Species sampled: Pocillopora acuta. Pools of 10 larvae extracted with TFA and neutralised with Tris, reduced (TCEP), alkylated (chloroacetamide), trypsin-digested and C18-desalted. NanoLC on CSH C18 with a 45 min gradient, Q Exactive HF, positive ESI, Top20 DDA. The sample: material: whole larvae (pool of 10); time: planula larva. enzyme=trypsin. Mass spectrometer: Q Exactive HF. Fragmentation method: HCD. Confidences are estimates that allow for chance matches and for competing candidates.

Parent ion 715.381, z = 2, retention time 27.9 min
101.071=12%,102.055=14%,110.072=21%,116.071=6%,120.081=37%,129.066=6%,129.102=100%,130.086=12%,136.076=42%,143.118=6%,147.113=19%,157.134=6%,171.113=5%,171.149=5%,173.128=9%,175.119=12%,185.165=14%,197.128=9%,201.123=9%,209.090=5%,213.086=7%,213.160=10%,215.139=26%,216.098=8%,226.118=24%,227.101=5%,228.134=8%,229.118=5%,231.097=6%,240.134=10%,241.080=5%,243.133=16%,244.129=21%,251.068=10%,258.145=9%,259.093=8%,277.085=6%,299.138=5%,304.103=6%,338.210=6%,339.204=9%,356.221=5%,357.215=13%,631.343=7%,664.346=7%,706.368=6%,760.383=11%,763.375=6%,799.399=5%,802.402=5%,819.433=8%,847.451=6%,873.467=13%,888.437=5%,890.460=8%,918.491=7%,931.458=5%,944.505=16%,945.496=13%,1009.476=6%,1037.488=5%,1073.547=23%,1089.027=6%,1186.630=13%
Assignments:
147.113  y1 +K
631.343  y5
760.383  y6 +E
873.467  y7 +L
944.505  y8 +A
1073.547  y9 +E
1186.630  y10 +I
244.129  b2 +DK
357.215  b3 +I
129.102  y1-H2O
130.086  y1-NH3
258.145  y2-NH3
226.118  b2-H2O
227.101  b2-NH3
339.204  b3-H2O
706.368  p-H2O²⁺
101.071  imm Q
102.055  imm E
Candidates, best first:
  DKIEALENELQK: 99%
Explained intensity: 43%
Cleavages seen: 7 of 11
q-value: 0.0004
Protein: Uncharacterized protein (pdam_00001018, A0A3M6T619)
Location: 2214-2225
Neutral mass: 1428.747 Da
Residues whose order the peaks leave open: D1-K2, N8-Q11